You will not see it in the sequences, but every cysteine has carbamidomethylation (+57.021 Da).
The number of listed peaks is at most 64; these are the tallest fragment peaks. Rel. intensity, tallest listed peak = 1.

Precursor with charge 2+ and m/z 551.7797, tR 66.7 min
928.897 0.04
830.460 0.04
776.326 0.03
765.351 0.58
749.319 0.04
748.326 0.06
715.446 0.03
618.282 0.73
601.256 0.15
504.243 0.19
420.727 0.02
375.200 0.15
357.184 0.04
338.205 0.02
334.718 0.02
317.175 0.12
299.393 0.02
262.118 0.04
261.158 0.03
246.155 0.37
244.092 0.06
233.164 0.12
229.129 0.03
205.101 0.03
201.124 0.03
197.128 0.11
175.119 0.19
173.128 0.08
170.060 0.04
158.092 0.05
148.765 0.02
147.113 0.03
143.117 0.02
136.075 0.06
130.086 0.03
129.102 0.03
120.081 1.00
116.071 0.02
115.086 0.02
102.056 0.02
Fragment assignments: 175.119 = y1 +R, 246.155 = y2 +A, 375.200 = y3 +E, 504.243 = y4 +E, 618.282 = y5 +N, 765.351 = y6 +F, 338.205 = b3 +(-17.03)-QLI, 158.092 = y1-NH3, 229.129 = y2-NH3, 357.184 = y3-H2O, 601.256 = y5-NH3, 748.326 = y6-NH3, 197.128 = a2, 233.164 = internal-IF-CO, 244.092 = internal-NE, 261.158 = internal-IF, 262.118 = internal-FN, 102.056 = imm(E), 120.081 = imm(F)
ID: (-17.03)-QLIFNEEAR (50%) / (-17.03)-QLLFNEEAR (50%)
Neutral mass: 1101.545 Da

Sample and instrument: Conditions of this sample: material: cell pellet. Enzyme: trypsin. For these measurements the instrument was Q Exactive.